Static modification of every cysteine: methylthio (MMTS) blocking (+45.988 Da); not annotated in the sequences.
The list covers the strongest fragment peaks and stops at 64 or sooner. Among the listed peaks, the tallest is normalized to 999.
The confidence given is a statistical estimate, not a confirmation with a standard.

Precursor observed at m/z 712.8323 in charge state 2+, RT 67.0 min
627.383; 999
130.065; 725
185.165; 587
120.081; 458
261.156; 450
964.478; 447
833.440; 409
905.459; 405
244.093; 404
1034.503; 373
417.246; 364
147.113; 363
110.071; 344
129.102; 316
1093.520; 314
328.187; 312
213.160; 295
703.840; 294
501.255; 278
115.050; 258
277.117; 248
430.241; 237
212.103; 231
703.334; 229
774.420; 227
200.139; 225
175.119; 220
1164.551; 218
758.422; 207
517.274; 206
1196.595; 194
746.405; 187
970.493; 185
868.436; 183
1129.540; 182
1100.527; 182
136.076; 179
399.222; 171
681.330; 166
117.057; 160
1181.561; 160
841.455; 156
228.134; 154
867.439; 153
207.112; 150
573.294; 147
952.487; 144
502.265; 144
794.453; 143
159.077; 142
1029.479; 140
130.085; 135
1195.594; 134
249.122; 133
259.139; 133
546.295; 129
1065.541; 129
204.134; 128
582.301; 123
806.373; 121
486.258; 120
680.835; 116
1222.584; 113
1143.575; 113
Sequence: GGEFEMM[+15.9949]PLGVNK
Assignment confidence: 0.50
Alternative assignments: GGEFEM[+15.9949]MPLGVNK (0.45)
The site of the modification is ambiguous.
Protein: Murinoglobulin-1 (Mug1, Q03626) | Position in protein: 710-722 | Species: Rattus norvegicus
Peak annotations (first sequence):
  147.113 y_1
  261.156 y_2
  417.246 y_4
  627.383 y_6
  774.420 y_7
  905.459 y_8
  1034.503 y_9
  1181.561 y_10
  115.050 b_2
  244.093 b_3
  129.102 y_1-H2O
  130.085 y_1-NH3
  1164.551 y_10-NH3
  680.835 precursor-CH4SO++
  120.081 imm. F

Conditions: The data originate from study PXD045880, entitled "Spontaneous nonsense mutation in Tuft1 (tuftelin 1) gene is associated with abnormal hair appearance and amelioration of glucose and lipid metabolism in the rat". Sample organism: Rattus norvegicus. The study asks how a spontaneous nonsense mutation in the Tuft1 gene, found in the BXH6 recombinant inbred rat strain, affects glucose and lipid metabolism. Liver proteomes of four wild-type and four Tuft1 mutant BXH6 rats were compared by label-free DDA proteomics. Recorded for this sample: strain: BXH6 recombinant inbred; material: liver; genotype: wild type. Proteolytic enzyme: trypsin. Tandem mass spectra were obtained on Orbitrap Exploris 480 by means of HCD fragmentation.